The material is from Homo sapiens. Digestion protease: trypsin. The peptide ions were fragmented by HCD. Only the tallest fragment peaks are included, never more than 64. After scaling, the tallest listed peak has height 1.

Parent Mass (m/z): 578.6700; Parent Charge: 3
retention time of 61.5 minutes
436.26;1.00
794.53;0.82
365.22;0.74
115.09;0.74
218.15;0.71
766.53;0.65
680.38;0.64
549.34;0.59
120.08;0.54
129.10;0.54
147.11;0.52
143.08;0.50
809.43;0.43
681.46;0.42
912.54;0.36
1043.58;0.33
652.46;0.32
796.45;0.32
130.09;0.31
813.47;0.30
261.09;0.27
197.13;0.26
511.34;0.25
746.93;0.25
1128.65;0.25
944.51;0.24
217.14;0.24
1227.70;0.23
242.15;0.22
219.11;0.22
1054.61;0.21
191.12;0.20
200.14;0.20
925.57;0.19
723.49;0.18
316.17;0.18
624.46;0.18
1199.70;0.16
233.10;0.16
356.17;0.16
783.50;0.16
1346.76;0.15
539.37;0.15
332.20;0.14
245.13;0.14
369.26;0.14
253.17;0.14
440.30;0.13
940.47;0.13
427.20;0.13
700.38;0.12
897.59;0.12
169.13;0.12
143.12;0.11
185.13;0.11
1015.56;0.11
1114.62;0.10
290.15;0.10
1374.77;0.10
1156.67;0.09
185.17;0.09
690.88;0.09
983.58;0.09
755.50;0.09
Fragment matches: 115.09: a2 | 120.08: immonium F | 129.10: y1-H2O | 130.09: y1-NH3 | 143.08: b2 | 147.11: y1 | 185.13: IA internal | 191.12: AF-CO internal | 200.14: y2-H2O | 217.14: LM-CO internal | 218.15: y2 | 219.11: AF internal | 233.10: ME-CO internal | 242.15: b3 | 245.13: LM internal | 261.09: ME internal | 290.15: AFA internal | 316.17: MIA internal | 332.20: IAF internal | 365.22: y3 | 369.26: VIR internal | 436.26: y4 | 440.30: AVIR internal | 511.34: b5 | 549.34: y5 | 680.38: y6 | 746.93: y13++ | 766.53: a8 | 794.53: b8 | 809.43: y7 | 925.57: b9 | 940.47: y8 | 1054.61: b10
Possible identities:
1. AAVIRLGLMEMIAFAK	99%
Modified residues: none | Elemental formula: C79H136N20O19S2 | Calculated mass: 1732.9732 Da | Precursor mass error: +8.6 ppm | Matched intensity: 68% | Bond coverage: 11 of 15 | Organism: Homo sapiens | Neutral mass: 1732.988 Da | Stretches of unproven order: I4-R5, L6-L8